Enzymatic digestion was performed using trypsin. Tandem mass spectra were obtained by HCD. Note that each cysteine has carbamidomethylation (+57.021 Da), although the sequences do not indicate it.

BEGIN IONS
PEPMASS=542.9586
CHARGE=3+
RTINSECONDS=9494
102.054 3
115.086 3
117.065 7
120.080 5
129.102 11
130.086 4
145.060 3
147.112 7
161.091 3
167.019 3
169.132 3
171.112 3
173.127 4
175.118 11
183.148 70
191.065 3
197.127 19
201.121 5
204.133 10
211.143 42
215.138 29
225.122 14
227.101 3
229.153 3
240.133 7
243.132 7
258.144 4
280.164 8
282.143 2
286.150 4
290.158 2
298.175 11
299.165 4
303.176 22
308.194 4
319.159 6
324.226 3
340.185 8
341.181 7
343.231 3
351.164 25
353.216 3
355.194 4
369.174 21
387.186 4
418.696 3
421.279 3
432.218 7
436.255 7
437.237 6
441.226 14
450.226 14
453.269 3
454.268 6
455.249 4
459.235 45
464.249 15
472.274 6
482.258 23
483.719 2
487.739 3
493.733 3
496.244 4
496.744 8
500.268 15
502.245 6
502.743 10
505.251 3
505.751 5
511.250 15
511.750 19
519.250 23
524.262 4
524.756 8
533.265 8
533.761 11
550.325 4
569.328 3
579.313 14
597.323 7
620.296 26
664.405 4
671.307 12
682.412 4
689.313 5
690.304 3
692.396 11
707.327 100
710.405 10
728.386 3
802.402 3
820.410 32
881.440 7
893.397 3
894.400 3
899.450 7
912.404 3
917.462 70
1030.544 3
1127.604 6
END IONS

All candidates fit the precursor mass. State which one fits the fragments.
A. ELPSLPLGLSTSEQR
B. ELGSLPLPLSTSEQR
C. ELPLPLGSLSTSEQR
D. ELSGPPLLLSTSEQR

B; ELGSLPLPLSTSEQR. Matching b and y ions: 9 for A, 16 for B, 11 for C and 9 for D.

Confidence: very strong, 99%
Assigned peaks:
  102.054 a1
  117.065 int GS-CO
  145.060 int GS
  171.112 int LG
  173.127 int SL-CO
  175.118 y1
  183.148 int LP-CO
  201.121 int SL
  211.143 int LP
  215.138 a2
  225.122 b2-H2O
  240.133 int LGS-H2O
  243.132 b2
  258.144 int LGS
  280.164 int SLP-H2O
  282.143 b3-H2O
  286.150 y2-NH3
  298.175 int SLP
  303.176 y2
  308.194 int PLP
  324.226 int LPL
  355.194 int GSLP
  369.174 b4-H2O
  387.186 b4
  421.279 int LPLP
  432.218 y3
  450.226 y8-H2O 2+
  459.235 y8 2+
  472.274 a5
  482.258 b5-H2O
  500.268 b5
  519.250 y4
  569.328 a6
  579.313 b6-H2O
  597.323 b6
  620.296 y5
  682.412 a7
  689.313 y6-H2O
  690.304 y6-NH3
  692.396 b7-H2O
  707.327 y6
  710.405 b7
  802.402 y7-H2O
  820.410 y7
  899.450 y8-H2O
  917.462 y8
  1030.544 y9
  1127.604 y10